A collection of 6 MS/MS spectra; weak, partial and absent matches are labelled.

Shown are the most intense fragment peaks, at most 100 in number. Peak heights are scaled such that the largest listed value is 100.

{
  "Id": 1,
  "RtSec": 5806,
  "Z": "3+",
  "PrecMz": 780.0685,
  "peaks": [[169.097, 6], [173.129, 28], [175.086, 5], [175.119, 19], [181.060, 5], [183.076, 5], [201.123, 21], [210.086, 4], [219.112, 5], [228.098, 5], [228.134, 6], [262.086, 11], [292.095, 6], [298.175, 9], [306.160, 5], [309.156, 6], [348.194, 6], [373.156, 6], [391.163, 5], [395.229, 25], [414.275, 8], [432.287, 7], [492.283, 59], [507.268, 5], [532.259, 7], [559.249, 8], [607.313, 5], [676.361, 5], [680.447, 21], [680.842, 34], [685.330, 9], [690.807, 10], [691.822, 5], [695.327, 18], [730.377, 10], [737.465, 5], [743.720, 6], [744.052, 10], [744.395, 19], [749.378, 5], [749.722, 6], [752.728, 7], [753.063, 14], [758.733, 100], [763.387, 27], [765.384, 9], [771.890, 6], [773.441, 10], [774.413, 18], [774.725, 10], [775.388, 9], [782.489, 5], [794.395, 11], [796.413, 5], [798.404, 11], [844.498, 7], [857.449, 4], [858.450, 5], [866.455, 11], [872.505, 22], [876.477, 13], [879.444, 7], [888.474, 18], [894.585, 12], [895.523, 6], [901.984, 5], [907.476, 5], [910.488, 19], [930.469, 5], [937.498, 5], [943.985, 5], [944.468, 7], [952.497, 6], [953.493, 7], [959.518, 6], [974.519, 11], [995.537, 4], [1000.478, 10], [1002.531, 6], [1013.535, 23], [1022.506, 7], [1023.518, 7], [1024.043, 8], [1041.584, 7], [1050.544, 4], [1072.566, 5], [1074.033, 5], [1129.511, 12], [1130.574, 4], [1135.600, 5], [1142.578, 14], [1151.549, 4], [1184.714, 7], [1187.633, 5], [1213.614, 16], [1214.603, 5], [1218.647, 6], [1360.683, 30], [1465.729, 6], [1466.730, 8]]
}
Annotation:
872.505 → b7
175.119 → y1
695.327 → y5
794.395 → y6
685.330 → y11 2+
1023.518 → y8 isotope
532.259 → y4
1022.506 → y8
907.476 → y7
1074.033 → b18-NH3 2+
1151.549 → y9
Peptide call: FRLEQVVPAFQ[Deamidated]DLVYGWNR
Estimated probability: 70%
Also possible: FRLEQ[Deamidated]VVPAFQDLVYGWNR (prob. 10%); something unlisted (prob. 20%)
Positional isomers that this scan does not fully resolve.

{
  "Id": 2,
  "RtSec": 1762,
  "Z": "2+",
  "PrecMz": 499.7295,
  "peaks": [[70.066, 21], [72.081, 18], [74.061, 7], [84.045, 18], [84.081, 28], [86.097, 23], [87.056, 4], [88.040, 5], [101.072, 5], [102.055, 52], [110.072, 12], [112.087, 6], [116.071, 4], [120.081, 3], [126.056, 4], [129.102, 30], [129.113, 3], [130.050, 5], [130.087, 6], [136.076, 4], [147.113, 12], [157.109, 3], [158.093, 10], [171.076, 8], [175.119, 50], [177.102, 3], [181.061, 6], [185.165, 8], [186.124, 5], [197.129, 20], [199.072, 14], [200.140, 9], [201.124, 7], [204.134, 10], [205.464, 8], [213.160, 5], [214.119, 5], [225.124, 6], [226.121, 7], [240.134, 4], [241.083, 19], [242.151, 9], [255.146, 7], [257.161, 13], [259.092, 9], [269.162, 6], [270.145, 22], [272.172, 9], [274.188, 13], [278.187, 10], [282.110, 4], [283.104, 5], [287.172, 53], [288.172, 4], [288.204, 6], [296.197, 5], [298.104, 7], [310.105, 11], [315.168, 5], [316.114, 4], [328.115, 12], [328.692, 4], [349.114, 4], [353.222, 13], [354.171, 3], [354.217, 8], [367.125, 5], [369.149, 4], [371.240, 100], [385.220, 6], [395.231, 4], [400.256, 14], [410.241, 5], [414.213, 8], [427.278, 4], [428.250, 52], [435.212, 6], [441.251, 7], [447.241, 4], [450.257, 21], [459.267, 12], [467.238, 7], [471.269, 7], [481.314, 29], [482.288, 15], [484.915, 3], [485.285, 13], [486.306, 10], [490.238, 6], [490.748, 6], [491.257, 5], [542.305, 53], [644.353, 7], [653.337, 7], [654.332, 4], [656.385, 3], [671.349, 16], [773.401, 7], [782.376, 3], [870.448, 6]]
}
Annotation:
371.240 → y3
542.305 → y5
102.055 → a1
175.119 → y1
70.066 → Imm-P
84.045 → Imm-E-H2O
72.081 → Imm-V
671.349 → y6
199.072 → b2
274.188 → y2
485.285 → y4
257.161 → y2-NH3
328.115 → b3
310.105 → b3-H2O
158.093 → y1-NH3
171.076 → a2
354.217 → y3-NH3
653.337 → y6-H2O
298.104 → internal-EEG-H2O
181.061 → b2-H2O
112.087 → Imm-R-NH3
435.212 → y8 2+
87.056 → Imm-N
316.114 → internal-EEG
129.113 → Imm-R
157.109 → y1-H2O
782.376 → y7-H2O
Peptide call: ES[Dehydrated]EEGNPVR
Estimated probability: 60%
Also possible: E[Dehydrated]SEEGNPVR (prob. 25%); ESE[Dehydrated]EGNPVR (prob. 5%)
Positional isomers that this scan does not fully resolve.

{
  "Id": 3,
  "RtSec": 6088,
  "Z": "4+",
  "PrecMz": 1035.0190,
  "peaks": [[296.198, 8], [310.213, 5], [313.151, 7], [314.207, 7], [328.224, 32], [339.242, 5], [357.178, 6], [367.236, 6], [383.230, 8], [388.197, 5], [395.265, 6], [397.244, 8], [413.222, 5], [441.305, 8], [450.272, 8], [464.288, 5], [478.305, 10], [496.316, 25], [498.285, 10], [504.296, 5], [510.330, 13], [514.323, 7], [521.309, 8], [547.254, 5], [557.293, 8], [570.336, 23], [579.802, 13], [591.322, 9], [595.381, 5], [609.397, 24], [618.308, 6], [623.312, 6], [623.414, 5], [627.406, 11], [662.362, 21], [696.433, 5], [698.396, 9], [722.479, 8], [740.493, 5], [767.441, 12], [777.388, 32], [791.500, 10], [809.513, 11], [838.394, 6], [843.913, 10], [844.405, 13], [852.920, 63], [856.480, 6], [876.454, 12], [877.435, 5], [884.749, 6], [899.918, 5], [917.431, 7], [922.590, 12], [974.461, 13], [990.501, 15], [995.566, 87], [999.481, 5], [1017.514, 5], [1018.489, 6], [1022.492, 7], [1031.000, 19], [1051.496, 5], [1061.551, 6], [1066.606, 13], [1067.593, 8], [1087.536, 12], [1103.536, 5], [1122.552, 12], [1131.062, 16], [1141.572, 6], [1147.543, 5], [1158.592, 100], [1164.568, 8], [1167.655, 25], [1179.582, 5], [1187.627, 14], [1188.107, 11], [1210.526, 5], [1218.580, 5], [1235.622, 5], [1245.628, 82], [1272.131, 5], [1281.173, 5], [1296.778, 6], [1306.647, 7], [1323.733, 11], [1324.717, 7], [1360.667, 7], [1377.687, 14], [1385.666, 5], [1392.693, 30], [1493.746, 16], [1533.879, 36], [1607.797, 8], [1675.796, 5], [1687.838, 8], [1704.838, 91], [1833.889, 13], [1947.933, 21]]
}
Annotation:
995.566 → y9
1533.879 → y15
1167.655 → y11
570.336 → y5
662.362 → y13 2+
1377.687 → b14
1066.606 → y10
767.441 → y15 2+
1323.733 → y13
498.285 → y9 2+
698.396 → y6
1164.568 → b11
397.244 → internal-SVPI
1360.667 → b14-NH3
1306.647 → b13
367.236 → internal-VPIG
357.178 → internal-TAPS
1218.580 → b12-NH3
1051.496 → b10
1147.543 → b11-NH3
1235.622 → b12
310.213 → internal-VPI
Peptide call: GMSLQSNYLGLAAAPAIM[Oxidation]SYAEC[Carbamidomethyl]SVPIGVTAPSLQPVQAR selected as M+2
Estimated probability: 85%
Also possible: something unlisted (prob. 15%)

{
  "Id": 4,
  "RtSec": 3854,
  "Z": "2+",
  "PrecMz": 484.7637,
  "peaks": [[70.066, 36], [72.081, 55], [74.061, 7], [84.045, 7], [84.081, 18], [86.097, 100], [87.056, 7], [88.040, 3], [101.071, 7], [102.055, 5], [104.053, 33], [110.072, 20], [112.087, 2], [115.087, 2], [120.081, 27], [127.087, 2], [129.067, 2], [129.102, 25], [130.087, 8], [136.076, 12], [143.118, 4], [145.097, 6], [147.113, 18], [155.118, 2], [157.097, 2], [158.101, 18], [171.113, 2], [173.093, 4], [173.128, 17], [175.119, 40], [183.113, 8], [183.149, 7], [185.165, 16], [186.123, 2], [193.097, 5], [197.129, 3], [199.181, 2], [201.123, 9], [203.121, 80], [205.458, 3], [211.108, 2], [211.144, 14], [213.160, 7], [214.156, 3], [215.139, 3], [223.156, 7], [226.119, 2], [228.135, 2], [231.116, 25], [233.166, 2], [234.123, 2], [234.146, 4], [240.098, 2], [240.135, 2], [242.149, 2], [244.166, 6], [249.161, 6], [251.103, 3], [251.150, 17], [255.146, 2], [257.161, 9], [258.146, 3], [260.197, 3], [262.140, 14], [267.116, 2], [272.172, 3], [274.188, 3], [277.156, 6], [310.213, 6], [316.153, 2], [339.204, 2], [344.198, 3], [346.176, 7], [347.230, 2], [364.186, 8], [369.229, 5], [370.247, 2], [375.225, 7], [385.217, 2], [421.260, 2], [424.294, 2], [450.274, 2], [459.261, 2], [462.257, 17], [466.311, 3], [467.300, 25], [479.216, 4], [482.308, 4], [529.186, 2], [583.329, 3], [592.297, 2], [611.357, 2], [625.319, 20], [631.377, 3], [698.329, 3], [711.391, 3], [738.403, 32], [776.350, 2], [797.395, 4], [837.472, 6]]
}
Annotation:
86.097 → Imm-L/I
203.121 → a2
72.081 → Imm-V
104.053 → Imm-M
738.403 → y6
231.116 → b2
129.102 → y1-H2O
625.319 → y5
147.113 → y1
84.081 → Imm-K-NH3
462.257 → y4
173.128 → internal-SI-CO
185.165 → internal-VI-CO
262.140 → y2
136.076 → Imm-Y
201.123 → internal-SI
183.113 → internal-SI-H2O
130.087 → y1-NH3
364.186 → internal-IYS
346.176 → internal-IYS-H2O
213.160 → internal-VI
375.225 → y3
837.472 → y7
277.156 → internal-IY
249.161 → internal-IY-CO
479.216 → internal-YSID
88.040 → Imm-D
251.103 → internal-YS
344.198 → b3
316.153 → internal-SID
Peptide call: MVIYSIDK
Estimated probability: 99%

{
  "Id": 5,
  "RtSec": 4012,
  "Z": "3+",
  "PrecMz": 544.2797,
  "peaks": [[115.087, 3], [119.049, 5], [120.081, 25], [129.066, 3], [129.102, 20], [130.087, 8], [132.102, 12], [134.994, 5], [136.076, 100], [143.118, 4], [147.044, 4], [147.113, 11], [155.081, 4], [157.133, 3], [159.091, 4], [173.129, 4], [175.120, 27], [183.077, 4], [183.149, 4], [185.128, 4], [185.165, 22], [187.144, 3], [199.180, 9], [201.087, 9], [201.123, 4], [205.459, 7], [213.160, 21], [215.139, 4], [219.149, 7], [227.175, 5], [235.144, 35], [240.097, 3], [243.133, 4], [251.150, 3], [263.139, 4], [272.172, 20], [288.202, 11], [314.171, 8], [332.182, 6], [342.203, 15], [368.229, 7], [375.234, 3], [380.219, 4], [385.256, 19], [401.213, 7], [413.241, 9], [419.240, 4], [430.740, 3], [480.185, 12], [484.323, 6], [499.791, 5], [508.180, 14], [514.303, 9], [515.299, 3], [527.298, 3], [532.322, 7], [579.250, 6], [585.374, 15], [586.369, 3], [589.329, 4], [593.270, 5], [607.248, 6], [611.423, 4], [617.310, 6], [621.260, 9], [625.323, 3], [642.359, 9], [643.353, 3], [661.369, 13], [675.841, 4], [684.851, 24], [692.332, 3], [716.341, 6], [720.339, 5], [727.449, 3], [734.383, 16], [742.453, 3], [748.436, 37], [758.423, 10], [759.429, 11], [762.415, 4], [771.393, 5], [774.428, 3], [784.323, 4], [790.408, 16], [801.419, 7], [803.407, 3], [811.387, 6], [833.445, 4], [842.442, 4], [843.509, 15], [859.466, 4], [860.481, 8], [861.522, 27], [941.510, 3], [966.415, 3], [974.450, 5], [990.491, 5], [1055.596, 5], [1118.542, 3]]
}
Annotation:
136.076 → Imm-Y
748.436 → y6
235.144 → a2
175.120 → y1
861.522 → y7
684.851 → y12 2+
385.256 → y3
734.383 → y13 2+
585.374 → y5
843.509 → y7-H2O
288.202 → y2
368.229 → y3-NH3
484.323 → y4
1055.596 → y9
499.791 → y8 2+
263.139 → b2
675.841 → y12-H2O 2+
Peptide call: YVD[Dehydrated]SEGHLYTVPIR
Estimated probability: 45%
Also possible: YVDS[Dehydrated]EGHLYTVPIR (prob. 20%); YVDSE[Dehydrated]GHLYTVPIR (prob. 20%)
Positional isomers that this scan does not fully resolve.

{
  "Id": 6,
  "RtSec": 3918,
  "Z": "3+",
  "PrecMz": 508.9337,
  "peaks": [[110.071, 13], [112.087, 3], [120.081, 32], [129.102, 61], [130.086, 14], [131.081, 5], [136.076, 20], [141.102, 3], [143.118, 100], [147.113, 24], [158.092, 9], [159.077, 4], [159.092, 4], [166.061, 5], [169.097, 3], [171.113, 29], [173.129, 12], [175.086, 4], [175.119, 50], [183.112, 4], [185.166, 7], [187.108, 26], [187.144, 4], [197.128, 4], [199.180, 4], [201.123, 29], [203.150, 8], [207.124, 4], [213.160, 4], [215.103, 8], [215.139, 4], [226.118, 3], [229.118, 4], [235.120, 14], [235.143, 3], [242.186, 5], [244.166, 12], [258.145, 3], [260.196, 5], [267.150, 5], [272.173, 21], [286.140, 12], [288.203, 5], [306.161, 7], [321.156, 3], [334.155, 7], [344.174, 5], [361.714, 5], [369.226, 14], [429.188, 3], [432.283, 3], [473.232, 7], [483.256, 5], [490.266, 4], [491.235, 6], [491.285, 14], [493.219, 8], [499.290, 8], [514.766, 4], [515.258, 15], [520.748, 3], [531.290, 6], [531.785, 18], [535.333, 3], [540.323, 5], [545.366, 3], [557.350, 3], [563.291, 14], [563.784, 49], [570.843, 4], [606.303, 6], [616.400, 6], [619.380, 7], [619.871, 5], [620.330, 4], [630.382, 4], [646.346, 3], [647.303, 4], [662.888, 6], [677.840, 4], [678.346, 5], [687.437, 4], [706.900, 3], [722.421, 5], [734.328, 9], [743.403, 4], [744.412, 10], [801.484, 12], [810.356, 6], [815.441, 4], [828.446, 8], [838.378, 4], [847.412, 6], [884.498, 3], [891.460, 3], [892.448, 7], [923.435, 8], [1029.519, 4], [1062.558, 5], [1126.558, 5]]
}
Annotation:
143.118 → a2
129.102 → y1-H2O
563.784 → y9 2+
171.113 → b2
147.113 → y1
531.785 → y9-CH4SO 2+
515.258 → y8 2+
130.086 → y1-NH3
110.071 → Imm-H
286.140 → b3
499.290 → y4-H2O
828.446 → y7-CH4SO
892.448 → y7
483.256 → y8-CH4SO 2+
260.196 → y2
1126.558 → y9
242.186 → y2-H2O
1062.558 → y9-CH4SO
678.346 → y11 2+ isotope
677.840 → y11 2+
630.382 → y5
620.330 → y10 2+
1029.519 → y8
258.145 → a3
Peptide call: AVDIPHM[Oxidation]DIE[Carbamidomethyl]ALK
Estimated probability: 70%
Also possible: something unlisted (prob. 30%)

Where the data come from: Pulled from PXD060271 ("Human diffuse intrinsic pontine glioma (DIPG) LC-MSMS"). Material from Homo sapiens was analysed. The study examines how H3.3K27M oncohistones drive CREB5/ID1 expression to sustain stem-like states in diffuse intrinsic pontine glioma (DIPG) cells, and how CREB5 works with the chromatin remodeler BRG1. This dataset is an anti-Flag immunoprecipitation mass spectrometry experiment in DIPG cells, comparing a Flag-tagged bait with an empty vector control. The digest was prepared with trypsin. MS instrument: Q Exactive HF | fragmentation: HCD.